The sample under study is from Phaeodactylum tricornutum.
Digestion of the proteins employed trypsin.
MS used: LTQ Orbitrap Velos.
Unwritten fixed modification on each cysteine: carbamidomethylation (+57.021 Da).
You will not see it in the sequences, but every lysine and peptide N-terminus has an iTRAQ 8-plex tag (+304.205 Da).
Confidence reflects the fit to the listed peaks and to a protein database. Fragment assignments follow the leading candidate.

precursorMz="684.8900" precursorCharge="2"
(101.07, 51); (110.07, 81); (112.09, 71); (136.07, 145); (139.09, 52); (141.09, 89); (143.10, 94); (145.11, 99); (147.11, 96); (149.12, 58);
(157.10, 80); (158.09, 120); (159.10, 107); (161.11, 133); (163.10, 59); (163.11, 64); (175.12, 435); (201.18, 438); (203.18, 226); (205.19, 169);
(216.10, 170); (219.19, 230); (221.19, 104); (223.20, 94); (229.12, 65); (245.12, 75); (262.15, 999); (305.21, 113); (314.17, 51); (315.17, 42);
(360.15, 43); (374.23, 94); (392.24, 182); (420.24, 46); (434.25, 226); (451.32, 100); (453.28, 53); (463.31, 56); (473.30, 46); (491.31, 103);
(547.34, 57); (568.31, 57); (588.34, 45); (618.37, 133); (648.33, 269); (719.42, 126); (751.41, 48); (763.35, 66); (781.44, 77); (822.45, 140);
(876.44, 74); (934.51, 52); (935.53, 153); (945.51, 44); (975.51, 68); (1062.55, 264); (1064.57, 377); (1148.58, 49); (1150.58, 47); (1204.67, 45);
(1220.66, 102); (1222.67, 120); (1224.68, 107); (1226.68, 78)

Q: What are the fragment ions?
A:
m/z 101.07: imm. Q
m/z 112.09: imm. R-NH3
m/z 136.07: imm. Y
m/z 158.09: y1-NH3
m/z 175.12: y1
m/z 434.25: b1
m/z 547.34: b2
m/z 588.34: y5
m/z 618.37: b3
m/z 751.41: y6
m/z 781.44: b4
m/z 822.45: y7
m/z 935.53: y8

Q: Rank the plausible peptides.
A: EIAYVQSVR (98%)

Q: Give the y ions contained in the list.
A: y1, y5, y6, y7 and y8.

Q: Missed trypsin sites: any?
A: There are none.